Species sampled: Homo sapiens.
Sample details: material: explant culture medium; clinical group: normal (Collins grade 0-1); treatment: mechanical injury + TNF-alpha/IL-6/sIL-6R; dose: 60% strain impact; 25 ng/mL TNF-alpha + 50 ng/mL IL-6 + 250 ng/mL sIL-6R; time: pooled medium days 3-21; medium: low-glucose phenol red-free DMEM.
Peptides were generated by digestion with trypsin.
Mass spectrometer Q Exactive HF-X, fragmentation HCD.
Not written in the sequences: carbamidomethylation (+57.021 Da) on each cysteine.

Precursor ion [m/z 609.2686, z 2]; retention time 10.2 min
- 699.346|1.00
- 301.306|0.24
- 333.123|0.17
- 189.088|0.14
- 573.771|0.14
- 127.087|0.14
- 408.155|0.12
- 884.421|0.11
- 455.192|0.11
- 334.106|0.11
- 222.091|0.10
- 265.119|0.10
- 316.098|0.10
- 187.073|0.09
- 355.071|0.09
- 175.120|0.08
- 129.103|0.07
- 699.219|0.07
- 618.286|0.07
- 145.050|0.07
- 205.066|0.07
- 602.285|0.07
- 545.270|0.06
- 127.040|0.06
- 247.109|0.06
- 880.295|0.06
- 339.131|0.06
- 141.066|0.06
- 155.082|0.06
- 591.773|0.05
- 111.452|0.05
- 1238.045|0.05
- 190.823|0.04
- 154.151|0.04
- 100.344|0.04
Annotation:
127.087,int PG-CO
155.082,int PG
175.120,y(1)
187.073,b(2)
205.066,int M[Oxidation]G
316.098,b(3)-H2O
333.123,int M[Oxidation]GQ
334.106,b(3)
455.192,b(5)-CH4SO
545.270,y(5)
602.285,y(6)
699.346,y(7)
884.421,y(9)
Top candidate: GEM[Oxidation]GQPGPSGER (confidence 0.99)
Modifications: oxidation on M3
Intensity explained: 55%
Bond coverage: 6 of 11
Protein's organism: Homo sapiens
Neutral mass: 1216.523 Da
Residues the ladder does not order: G1-E2, G4-Q5, P8-E11